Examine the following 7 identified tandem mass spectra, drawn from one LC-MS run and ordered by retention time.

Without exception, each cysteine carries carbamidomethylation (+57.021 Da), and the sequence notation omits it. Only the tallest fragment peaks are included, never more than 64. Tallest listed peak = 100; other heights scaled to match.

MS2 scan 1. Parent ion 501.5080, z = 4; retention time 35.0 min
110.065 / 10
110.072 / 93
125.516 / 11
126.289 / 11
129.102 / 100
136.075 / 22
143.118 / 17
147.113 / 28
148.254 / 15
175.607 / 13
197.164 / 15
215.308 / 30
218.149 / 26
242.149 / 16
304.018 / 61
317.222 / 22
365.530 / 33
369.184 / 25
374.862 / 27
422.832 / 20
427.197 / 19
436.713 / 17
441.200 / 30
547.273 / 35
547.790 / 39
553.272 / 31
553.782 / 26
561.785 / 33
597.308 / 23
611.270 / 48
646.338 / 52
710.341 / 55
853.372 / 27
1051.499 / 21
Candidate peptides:
* KIVAYHESGHAVVSEM[+15.9949]TK as its M+1 isotope	very likely
Fragment annotation: 147.11 y1; 611.27 y5; 710.34 y6; 561.79 b10++; 374.86 b10+++; 597.31 b11++; 129.10 y1-H2O; 547.27 y5-CH4SO; 646.34 y6-CH4SO; 553.27 b10-NH3++; 110.07 immonium H; 136.08 immonium Y

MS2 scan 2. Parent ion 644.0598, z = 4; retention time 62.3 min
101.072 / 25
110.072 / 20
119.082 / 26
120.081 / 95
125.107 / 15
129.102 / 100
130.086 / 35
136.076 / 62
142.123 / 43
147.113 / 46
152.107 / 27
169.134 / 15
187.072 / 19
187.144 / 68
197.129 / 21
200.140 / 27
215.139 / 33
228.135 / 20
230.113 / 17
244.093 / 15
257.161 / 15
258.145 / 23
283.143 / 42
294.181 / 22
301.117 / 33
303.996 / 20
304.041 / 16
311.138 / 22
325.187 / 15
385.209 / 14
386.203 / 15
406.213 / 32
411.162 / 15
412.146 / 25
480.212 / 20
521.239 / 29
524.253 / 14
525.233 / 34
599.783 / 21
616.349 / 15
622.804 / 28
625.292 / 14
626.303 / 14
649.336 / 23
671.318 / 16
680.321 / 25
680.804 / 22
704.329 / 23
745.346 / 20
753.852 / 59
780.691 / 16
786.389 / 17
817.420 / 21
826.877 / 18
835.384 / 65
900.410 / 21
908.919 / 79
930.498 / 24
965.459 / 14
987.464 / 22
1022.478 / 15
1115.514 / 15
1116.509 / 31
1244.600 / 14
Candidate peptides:
* LTQGENIFYFDKENSHKDMQK as its M+1 isotope	near certain
Fragment annotation: 147.11 y1; 406.21 y3; 521.24 y4; 649.34 y5; 786.39 y6; 987.46 y8; 1116.51 y9; 1244.60 y10; 622.80 y10++; 680.32 y11++; 753.85 y12++; 835.38 y13++; 908.92 y14++; 965.46 y15++; 1022.48 y16++; 1115.51 y18++; 215.14 b2; 129.10 y1-H2O; 130.09 y1-NH3; 257.16 y2-H2O; 258.15 y2-NH3; 671.32 y11-H2O++; 745.35 y12-NH3++; 826.88 y13-NH3++; 900.41 y14-NH3++; 197.13 b2-H2O; 325.19 b3-H2O; 625.29 b6-H2O; 187.14 a2; 187.07 internal GE; 200.14 internal NI-CO; 228.14 internal NI; 230.11 internal TQ; 244.09 internal EN; 283.14 internal FY-CO; 311.14 internal FY; 101.07 immonium Q; 110.07 immonium H; 120.08 immonium F; 136.08 immonium Y

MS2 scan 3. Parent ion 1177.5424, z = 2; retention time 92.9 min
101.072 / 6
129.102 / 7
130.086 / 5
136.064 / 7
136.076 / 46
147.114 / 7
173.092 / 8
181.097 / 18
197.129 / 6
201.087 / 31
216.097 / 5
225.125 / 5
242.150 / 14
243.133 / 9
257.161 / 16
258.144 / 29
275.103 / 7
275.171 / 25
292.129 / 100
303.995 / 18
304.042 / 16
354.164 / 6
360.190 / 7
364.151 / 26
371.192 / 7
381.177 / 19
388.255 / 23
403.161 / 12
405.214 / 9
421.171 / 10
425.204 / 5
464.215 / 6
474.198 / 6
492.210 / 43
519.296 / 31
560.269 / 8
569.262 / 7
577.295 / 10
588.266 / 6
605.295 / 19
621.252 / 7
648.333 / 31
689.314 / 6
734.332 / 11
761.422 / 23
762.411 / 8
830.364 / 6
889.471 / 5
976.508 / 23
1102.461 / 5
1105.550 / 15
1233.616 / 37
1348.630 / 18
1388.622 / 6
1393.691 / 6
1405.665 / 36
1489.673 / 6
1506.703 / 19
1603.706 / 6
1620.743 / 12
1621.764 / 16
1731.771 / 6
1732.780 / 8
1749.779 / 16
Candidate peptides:
* AEYQIENTGN[+0.9840]GAESQLEMIQK	near certain
Fragment annotation: 147.11 y1; 275.17 y2; 388.26 y3; 519.30 y4; 648.33 y5; 761.42 y6; 889.47 y7; 976.51 y8; 1105.55 y9; 1233.62 y11; 1348.63 y12; 1405.67 y13; 1506.70 y14; 1620.74 y15; 1749.78 y16; 201.09 b2; 364.15 b3; 492.21 b4; 605.30 b5; 734.33 b6; 129.10 y1-H2O; 130.09 y1-NH3; 257.16 y2-H2O; 258.14 y2-NH3; 1388.62 y13-NH3; 1489.67 y14-NH3; 1603.71 y15-NH3; 1731.77 y16-H2O; 1732.78 y16-NH3; 474.20 b4-H2O; 588.27 b5-NH3; 830.36 b7-H2O; 173.09 a2; 464.22 a4; 577.30 a5; 216.10 internal NT; 225.13 internal IE-H2O; 242.15 internal QI; 243.13 internal IE; 292.13 internal YQ; 371.19 internal QIE; 403.16 internal EYQ-H2O; 405.21 internal YQI; 421.17 internal EYQ; 101.07 immonium Q; 136.08 immonium Y

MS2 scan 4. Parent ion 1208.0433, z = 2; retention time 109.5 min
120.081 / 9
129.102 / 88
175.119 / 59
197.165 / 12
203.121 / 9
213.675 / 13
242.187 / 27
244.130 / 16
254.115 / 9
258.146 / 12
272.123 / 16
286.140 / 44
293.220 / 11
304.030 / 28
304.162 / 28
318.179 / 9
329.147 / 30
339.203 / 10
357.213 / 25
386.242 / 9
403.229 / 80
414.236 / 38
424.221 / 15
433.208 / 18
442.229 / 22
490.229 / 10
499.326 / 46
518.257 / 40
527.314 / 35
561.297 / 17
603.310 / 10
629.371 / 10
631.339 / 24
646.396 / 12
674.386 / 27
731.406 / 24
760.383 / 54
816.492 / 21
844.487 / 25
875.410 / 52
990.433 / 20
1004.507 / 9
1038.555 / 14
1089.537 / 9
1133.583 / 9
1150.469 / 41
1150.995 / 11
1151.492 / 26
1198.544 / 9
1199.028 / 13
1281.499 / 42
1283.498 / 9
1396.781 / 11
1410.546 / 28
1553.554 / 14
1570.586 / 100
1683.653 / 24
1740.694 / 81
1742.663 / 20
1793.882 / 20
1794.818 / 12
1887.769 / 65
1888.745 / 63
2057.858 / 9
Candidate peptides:
* LKDGIFGICEMCDDEIDVER as its M+1 isotope	near certain
Fragment annotation: 175.12 y1; 304.16 y2; 403.23 y3; 518.26 y4; 631.34 y5; 760.38 y6; 875.41 y7; 990.43 y8; 1150.47 y9; 1281.50 y10; 1410.55 y11; 1570.59 y12; 1683.65 y13; 1740.69 y14; 1887.77 y15; 2057.86 y17; 1151.00 y19++; 242.19 b2; 357.21 b3; 414.24 b4; 527.31 b5; 674.39 b6; 731.41 b7; 844.49 b8; 1004.51 b9; 1133.58 b10; 1553.55 y12-NH3; 339.20 b3-H2O; 386.24 a4; 499.33 a5; 646.40 a6; 816.49 a8; 1198.54 prec-H2O++; 1199.03 prec-NH3++; 244.13 internal KD; 286.14 internal DGI; 318.18 internal GIF; 433.21 internal DGIF; 120.08 immonium F; 1151.49 y19++ M+1

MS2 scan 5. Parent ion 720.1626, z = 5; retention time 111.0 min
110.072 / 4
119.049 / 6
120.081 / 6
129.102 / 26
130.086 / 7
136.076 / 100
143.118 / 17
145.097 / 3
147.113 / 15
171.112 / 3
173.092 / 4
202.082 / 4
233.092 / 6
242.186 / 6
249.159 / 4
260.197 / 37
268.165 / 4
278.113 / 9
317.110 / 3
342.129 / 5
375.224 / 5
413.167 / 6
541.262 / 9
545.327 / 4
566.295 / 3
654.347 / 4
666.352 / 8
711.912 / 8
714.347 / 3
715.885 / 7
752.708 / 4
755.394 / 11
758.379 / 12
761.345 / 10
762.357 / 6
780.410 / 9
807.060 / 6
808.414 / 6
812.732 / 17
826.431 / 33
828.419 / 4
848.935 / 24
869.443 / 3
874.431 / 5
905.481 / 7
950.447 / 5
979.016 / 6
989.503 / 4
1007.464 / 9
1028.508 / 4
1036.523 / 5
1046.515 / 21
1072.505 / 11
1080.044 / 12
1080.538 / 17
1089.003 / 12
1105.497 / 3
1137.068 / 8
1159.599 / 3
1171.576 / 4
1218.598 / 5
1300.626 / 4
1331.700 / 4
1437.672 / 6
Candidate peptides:
* ATIKPEDAYGIYNSDFIHEVPREQFEGIDLK as its M+2 isotope	near certain
Fragment annotation: 147.11 y1; 260.20 y2; 375.22 y3; 545.33 y5; 1331.70 y11; 666.35 y11++; 715.89 y12++; 780.41 y13++; 848.94 y14++; 566.30 y14+++; 905.48 y15++; 979.02 y16++; 1036.52 y17++; 1080.04 y18++; 1137.07 y19++; 758.38 y19+++; 1218.60 y20++; 812.73 y20+++; 869.44 y22+++; 173.09 b2; 755.39 b7; 826.43 b8; 989.50 b9; 1046.52 b10; 1159.60 b11; 129.10 y1-H2O; 130.09 y1-NH3; 242.19 y2-H2O; 268.17 b3-H2O; 808.41 b8-H2O; 1028.51 b10-H2O; 145.10 a2; 143.12 internal GI-CO; 171.11 internal GI; 202.08 internal NS; 278.11 internal YN; 317.11 internal NSD; 342.13 internal PED; 413.17 internal PEDA; 110.07 immonium H; 120.08 immonium F; 136.08 immonium Y; 1080.54 y18++ M+1

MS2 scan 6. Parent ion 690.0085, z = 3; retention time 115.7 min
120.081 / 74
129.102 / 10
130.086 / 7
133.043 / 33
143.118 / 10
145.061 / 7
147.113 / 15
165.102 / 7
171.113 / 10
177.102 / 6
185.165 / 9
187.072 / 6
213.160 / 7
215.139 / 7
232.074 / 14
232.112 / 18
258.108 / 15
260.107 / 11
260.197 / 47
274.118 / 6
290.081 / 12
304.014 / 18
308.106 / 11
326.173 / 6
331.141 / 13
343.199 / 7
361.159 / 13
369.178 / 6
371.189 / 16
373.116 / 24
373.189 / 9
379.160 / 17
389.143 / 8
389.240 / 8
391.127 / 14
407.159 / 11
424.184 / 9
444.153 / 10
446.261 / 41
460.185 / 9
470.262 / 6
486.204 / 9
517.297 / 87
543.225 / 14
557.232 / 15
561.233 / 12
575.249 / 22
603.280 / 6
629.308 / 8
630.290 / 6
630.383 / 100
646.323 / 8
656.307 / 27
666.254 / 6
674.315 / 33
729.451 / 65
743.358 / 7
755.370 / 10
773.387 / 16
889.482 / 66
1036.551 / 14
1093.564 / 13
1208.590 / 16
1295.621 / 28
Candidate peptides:
* VACETLVSN[+0.9840]GFCVIAGELK	very likely
Fragment annotation: 147.11 y1; 260.20 y2; 389.24 y3; 446.26 y4; 517.30 y5; 630.38 y6; 729.45 y7; 889.48 y8; 1036.55 y9; 1093.56 y10; 1208.59 y11; 1295.62 y12; 171.11 b2; 331.14 b3; 460.19 b4; 561.23 b5; 674.32 b6; 773.39 b7; 129.10 y1-H2O; 130.09 y1-NH3; 543.23 b5-H2O; 656.31 b6-H2O; 755.37 b7-H2O; 143.12 a2; 646.32 a6; 185.17 internal LV-CO; 187.07 internal GE; 213.16 internal LV; 215.14 internal TL; 232.07 internal AC; 232.11 internal CV-CO; 258.11 internal AGE; 260.11 internal CV; 290.08 internal CE; 308.11 internal FC; 371.19 internal IAGE; 373.12 internal CET-H2O; 373.19 internal CVI; 391.13 internal CET; 407.16 internal SN[+0.9840]GF; 120.08 immonium F; 133.04 immonium C(cam)

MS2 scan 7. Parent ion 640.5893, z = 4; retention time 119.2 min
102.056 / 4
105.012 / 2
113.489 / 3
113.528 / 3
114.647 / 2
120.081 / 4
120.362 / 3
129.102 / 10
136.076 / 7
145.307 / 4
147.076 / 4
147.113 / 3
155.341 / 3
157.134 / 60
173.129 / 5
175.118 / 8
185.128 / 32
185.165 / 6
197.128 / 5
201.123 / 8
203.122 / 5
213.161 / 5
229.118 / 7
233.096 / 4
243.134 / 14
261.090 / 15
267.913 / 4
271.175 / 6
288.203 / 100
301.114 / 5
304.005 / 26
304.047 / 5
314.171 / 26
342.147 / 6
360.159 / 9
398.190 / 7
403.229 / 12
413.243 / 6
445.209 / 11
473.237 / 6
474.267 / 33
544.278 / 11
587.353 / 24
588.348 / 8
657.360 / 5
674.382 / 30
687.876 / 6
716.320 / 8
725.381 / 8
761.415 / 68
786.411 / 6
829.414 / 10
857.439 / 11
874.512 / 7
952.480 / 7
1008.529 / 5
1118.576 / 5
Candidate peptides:
* AIEMVLEALTDKQN[+0.9840]GAISSLADIR	very likely
* AIEMVLEALTDKQ[+0.9840]NGAISSLADIR	long shot
Fragment annotation, assuming the first: 175.12 y1; 288.20 y2; 403.23 y3; 474.27 y4; 587.35 y5; 674.38 y6; 761.42 y7; 1008.53 y19++; 185.13 b2; 314.17 b3; 445.21 b4; 544.28 b5; 657.36 b6; 786.41 b7; 857.44 b8; 271.18 y2-NH3; 157.13 a2; 173.13 internal IS-CO; 185.17 internal VL-CO; 201.12 internal IS; 213.16 internal VL; 229.12 internal DI; 233.10 internal EM-CO; 243.13 internal IE; 261.09 internal EM; 301.11 internal QN[+0.9840]G; 342.15 internal EMV-H2O; 360.16 internal EMV; 473.24 internal TDKQ; 102.06 immonium E

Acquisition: Taxonomy: Helicobacter cinaedi CCUG 18818 = ATCC BAA-847. Conditions of this sample: strain: ATCC BAA-847. Protein digestion was performed with trypsin. The instrument was Q Exactive HF.